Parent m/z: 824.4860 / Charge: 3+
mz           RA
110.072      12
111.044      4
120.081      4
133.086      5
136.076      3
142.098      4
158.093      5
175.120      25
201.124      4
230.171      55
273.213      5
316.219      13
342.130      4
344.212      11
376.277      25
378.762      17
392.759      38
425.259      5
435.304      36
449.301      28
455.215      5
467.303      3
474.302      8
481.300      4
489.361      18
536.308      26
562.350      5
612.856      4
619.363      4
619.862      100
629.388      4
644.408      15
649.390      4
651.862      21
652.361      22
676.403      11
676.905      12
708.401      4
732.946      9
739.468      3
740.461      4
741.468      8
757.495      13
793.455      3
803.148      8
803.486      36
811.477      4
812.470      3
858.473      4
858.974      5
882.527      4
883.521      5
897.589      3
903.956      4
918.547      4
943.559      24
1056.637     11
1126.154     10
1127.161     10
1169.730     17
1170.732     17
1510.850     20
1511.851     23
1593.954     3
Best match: [TMT6plex]-NM[Oxidation]K[TMT6plex]IPEDILGEIAVSIVR
P(correct): 0.99
Mods: a TMT 6/10/11-plex tag on the N-terminus, oxidation on M2 and a TMT 6/10/11-plex tag on K3; Elemental formula: C104[13C]8H193N25[15N]2O32S; Calculated mass: 2470.4235 Da; Precursor mass error: +5.1 ppm; Share of listed intensity explained: 41%; Bond coverage: 11 of 17; Measured neutral mass: 2470.436 Da
Peak identities: 230.171 is whole tag | 175.120 is y1 | 943.559 is y9 | 1511.851 is b9-17 | 652.361 is b7^2+i | 651.862 is b7^2 | 1510.850 is y14 | 1170.732 is y11+i | 1169.730 is y11 | 644.408 is y6 | 757.495 is y7 | 316.219 is a1 | 1056.637 is y10 | 344.212 is b1 | 803.148 is precursor-64^3 | 474.302 is y4 | 455.215 is internal IPED | 158.093 is y1-17 | 342.130 is internal PED | 740.461 is y7-17 | 708.401 is b8^2 | 481.300 is b4^2 | 793.455 is b10^2 | 897.589 is b4-64 | 812.470 is y15^2

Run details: Derived from Mus musculus. The sample: strain: C57BL/6 background; material: tibialis anterior muscle; health: mixed: healthy and Duchenne muscular dystrophy models; time: 80 weeks of age; multiplexed genotypes: wild type, mdx, mdx52 (3 mice each); fraction: IEF fraction 66. Proteins were digested with trypsin. Mass spectrometer: Q Exactive. Fragmentation method: HCD.